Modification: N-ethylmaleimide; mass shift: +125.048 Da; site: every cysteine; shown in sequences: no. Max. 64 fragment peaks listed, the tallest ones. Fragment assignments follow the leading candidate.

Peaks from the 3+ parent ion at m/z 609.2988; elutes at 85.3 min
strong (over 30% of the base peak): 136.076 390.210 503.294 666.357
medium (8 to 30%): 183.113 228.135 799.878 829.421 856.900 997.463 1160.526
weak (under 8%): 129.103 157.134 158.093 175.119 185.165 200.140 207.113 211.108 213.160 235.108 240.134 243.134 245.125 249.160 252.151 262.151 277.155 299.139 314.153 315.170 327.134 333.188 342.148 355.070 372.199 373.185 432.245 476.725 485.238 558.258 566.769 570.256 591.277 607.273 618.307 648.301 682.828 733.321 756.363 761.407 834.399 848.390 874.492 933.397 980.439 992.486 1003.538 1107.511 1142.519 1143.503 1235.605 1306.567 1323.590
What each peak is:
  136.076 Imm-Y
  158.093 y1-NH3
  175.119 y1
  200.140 a2
  207.113 int SF-CO
  211.108 b2-NH3
  228.135 b2
  235.108 int SF
  245.125 y2-NH3
  249.160 int YI-CO
  252.151 y5(2+)
  262.151 y2
  277.155 int YI
  299.139 int YY-CO
  315.170 b3
  327.134 int YY
  333.188 y3
  372.199 y4-H2O
  373.185 y4-NH3
  390.210 y4
  503.294 y5
  570.256 int KDYY
  591.277 b5
  618.307 y10(2+)
  666.357 y6
  682.828 y11(2+)
  756.363 y12(2+)
  799.878 y13(2+)
  829.421 y7
  834.399 b7
  848.390 y14-NH3(2+)
  856.900 y14(2+)
  980.439 b8-NH3
  992.486 y8
  997.463 b8
  1107.511 y9
  1142.519 b9-H2O
  1143.503 b9-NH3
  1160.526 b9
  1235.605 y10
  1306.567 b10-NH3
  1323.590 b10
Suggested sequence: LNSFEKDYYYIGASR [very strong, 99%]
Theoretical neutral mass: 1824.8683 Da
Mass error: +3.5 ppm
Share of listed intensity explained: 83%
Bonds covered: 14 of 14
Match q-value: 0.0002
Species: Drosophila melanogaster
Stretches of unproven order: none

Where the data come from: In terms of species, the sample is from Drosophila melanogaster. Recorded for this sample: strain: S2R+; material: cells; silac mix: Hakai knockdown (heavy) vs lacZ control knockdown (light), forward. The digestion used trypsin. Data were collected with HCD fragmentation on Q Exactive Plus.